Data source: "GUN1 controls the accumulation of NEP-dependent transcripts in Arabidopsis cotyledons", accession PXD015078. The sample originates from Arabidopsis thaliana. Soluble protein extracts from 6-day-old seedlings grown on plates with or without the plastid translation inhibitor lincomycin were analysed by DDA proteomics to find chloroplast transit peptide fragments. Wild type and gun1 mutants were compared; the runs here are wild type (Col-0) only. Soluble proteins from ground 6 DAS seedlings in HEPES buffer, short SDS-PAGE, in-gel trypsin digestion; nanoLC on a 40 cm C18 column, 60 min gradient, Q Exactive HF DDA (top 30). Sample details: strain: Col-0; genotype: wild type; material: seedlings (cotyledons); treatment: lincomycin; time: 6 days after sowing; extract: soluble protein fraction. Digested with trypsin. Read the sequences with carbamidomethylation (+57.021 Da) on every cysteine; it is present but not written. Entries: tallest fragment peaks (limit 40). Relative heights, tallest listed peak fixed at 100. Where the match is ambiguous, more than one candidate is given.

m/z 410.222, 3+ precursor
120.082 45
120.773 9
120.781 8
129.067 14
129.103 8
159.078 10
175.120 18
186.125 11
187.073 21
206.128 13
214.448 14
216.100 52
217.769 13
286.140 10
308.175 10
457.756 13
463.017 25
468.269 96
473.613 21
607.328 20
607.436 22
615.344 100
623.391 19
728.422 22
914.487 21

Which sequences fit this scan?
TNVGELFGHVR [99%]

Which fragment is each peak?
175.120 y1 +R, 206.128 y3 2+ +HV, 468.269 y4 +G, 615.344 y5 +F, 308.175 y5 2+, 728.422 y6 +L, 914.487 y8 +GE, 457.756 y8 2+, 216.100 b2 +TN, 159.078 internal GE-CO, 187.073 internal GE, 286.140 internal VGE, 120.082 F immonium